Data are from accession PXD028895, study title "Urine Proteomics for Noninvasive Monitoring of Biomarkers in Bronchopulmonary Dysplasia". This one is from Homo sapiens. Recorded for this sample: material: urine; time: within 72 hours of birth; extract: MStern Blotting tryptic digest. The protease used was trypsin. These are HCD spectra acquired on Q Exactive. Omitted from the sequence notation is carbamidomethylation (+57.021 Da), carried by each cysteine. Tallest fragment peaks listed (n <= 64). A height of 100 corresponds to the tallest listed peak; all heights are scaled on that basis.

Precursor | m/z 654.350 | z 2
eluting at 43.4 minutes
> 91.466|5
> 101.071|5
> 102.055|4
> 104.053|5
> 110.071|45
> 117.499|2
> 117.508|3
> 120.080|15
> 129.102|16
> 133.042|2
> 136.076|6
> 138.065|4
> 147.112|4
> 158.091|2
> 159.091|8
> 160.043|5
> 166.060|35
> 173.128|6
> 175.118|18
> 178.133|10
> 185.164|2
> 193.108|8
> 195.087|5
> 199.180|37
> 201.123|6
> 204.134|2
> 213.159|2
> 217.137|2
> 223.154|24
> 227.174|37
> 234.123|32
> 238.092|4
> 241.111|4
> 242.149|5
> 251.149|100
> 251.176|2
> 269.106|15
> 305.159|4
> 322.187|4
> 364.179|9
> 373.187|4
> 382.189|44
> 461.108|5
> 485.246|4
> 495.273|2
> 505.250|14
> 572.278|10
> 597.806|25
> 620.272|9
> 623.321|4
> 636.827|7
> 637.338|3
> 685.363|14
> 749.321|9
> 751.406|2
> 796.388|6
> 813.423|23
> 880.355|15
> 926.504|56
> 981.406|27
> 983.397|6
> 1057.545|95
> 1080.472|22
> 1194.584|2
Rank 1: LHMLQISYFR
ID confidence: very high
Monoisotopic mass: 1306.6856 Da; Matched intensity: 61%; Bonds covered: 9 of 9; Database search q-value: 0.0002; From protein: Endothelial protein C receptor (PROCR, Q9UNN8); Protein's organism: Homo sapiens; Neutral mass: 1306.685 Da; Order not shown by the fragments: none
Fragment matches: b2 (251.149), y8 (1057.545), y7 (926.504), Imm-H (110.071), b3 (382.189), y9²⁺ (597.806), a2 (223.154), y6 (813.423), y1 (175.118), Imm-F (120.080), internal HM (269.106), y5 (685.363), y4 (572.278), b3-H2O (364.179), Imm-Y (136.076), internal IS (201.123), y6-NH3 (796.388), internal IS-CO (173.128), Imm-Q (101.071), Imm-M (104.053), internal LQ (242.149), internal MLQ (373.187), y3 (485.246), y2 (322.187), y2-NH3 (305.159), internal HM-CO (241.111), b4 (495.273), y1-NH3 (158.091)